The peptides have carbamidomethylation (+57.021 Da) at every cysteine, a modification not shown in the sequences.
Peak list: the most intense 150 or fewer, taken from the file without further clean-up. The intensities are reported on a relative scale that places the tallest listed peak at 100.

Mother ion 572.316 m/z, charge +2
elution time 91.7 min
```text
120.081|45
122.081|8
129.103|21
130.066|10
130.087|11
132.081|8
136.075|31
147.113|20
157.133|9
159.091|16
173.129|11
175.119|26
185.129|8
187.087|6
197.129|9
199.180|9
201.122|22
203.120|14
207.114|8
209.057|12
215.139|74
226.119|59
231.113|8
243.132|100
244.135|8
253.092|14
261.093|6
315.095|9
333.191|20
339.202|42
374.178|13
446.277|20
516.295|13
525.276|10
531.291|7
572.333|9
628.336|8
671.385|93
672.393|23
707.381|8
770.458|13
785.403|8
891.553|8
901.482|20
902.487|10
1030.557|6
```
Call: LEMVPQIWK, 99%
Modifications: none; Molecular formula: C54H86N12O13S; Monoisotopic mass: 1142.6158 Da; Bonds covered: 7 of 8; Observed mass: 1142.617 Da
Interpreted peaks:
- 129.10: y1-18
- 130.09: y1-17
- 147.11: y1
- 159.09: imm. W
- 197.13: int(VP)
- 215.14: a2
- 226.12: int(PQ)
- 243.13: b2
- 244.14: b2 M+1
- 261.09: int(EM)
- 333.19: y2
- 339.20: int(PQI)
- 374.18: b3
- 446.28: y3
- 671.39: y5
- 672.39: y5 M+1
- 770.46: y6
- 901.48: y7
- 902.49: y7 M+1
- 1030.56: y8

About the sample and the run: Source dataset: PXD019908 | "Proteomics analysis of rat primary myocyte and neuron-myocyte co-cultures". The sample was obtained from Rattus norvegicus. Enzyme used for proteolysis: trypsin. The mass spectrometer was Q Exactive.